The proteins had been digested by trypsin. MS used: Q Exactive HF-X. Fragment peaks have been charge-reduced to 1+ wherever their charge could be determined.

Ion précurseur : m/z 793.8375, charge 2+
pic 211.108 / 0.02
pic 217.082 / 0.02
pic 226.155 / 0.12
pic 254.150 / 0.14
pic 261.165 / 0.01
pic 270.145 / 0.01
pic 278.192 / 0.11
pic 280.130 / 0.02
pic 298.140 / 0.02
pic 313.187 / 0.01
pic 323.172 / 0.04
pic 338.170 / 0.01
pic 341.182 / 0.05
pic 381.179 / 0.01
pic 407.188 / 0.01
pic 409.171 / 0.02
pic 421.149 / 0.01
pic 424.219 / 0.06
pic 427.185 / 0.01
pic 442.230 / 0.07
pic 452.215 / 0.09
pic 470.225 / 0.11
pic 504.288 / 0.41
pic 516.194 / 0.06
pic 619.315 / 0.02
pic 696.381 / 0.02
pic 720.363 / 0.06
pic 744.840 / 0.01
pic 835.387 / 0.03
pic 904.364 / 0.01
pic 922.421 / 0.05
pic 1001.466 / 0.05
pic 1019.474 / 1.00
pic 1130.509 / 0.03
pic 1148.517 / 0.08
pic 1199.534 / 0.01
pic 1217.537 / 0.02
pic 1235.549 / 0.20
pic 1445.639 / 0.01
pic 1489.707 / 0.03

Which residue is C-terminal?
That is arginine (R).

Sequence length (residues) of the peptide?
The peptide has 14 residues.

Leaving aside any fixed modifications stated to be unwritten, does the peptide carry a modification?
Yes, this peptide carries phosphorylation on S2 and a heavy SILAC label on R14.

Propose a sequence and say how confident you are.
AS(+79.97)ISEPSDTDPEPR(+6.02)
Conf.: 99%

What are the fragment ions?
217.082 (SE internal) | 254.150 (b3-H3PO4) | 261.165 (y2-NH3) | 278.192 (y2) | 341.182 (b4-H3PO4) | 421.149 (b4-H2O) | 470.225 (b5-H3PO4) | 504.288 (y4) | 516.194 (PSDTD internal) | 619.315 (y5) | 720.363 (y6) | 835.387 (y7) | 922.421 (y8) | 1001.466 (y9-H2O) | 1019.474 (y9) | 1130.509 (y10-H2O) | 1148.517 (y10) | 1217.537 (y11-H2O) | 1235.549 (y11)

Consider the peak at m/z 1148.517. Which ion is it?
The identity of the m/z 1148.517 peak is y10: the last 10 residues (EPSDTDPEPR), charge 1+.

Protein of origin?
Serine/threonine-protein kinase 11-interacting protein (STK11IP, Q8N1F8), residues 386 to 399.

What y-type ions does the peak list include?
y2, y4, y5, y6, y7, y8, y9, y10 and y11.